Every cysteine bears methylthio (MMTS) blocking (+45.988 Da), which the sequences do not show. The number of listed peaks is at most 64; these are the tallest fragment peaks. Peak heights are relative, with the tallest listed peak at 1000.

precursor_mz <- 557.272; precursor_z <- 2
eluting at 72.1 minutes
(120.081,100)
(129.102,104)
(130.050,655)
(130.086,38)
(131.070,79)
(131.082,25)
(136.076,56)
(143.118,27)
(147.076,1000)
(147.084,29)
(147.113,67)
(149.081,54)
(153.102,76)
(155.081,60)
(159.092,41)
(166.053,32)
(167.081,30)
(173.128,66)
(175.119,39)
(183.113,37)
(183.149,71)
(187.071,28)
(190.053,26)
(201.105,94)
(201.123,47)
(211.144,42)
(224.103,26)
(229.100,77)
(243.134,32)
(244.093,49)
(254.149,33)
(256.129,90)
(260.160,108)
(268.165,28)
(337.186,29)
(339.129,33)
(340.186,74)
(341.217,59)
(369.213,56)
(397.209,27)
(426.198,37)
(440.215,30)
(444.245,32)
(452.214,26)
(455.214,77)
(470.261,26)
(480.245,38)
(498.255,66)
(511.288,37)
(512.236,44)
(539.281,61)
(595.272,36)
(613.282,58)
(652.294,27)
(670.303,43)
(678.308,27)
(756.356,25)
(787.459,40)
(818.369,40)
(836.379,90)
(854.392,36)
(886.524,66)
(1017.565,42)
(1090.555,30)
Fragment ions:
| m/z | ion |
|---|---|
| 147.076 | y1 +Q |
| 260.160 | y2 +I |
| 444.245 | y4 +PS |
| 256.129 | b3 +TGP |
| 369.213 | b4 +L |
| 498.255 | b5 +E |
| 613.282 | b6 +D |
| 670.303 | b7 +G |
| 854.392 | b9 +PS |
| 130.050 | y1-NH3 |
| 243.134 | y2-NH3 |
| 480.245 | b5-H2O |
| 595.272 | b6-H2O |
| 652.294 | b7-H2O |
| 836.379 | b9-H2O |
| 131.082 | a2 |
| 341.217 | a4 |
| 470.261 | a5 |
| 155.081 | internal GP |
| 173.128 | internal SI-CO |
| 183.113 | internal SI-H2O |
| 183.149 | internal PL-CO |
| 201.123 | internal SI |
| 211.144 | internal PL |
| 268.165 | internal GPL |
| 340.186 | internal PLE |
| 397.209 | internal GPLE |
| 455.214 | internal PLED |
| 512.236 | internal PLEDG |
Putative peptide: TGPLEDGPSIQ
Chance of being right: 99%
Molecular formula: C47H76N12O19
Observed mass: 1112.529 Da
Termini: one end was not made by the enzyme
Order taken from the database: T1-P3, P8-S9

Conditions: Species of origin: Marchantia polymorpha. The protease used was trypsin. The spectra come from Orbitrap Exploris 480, and fragmentation was by HCD.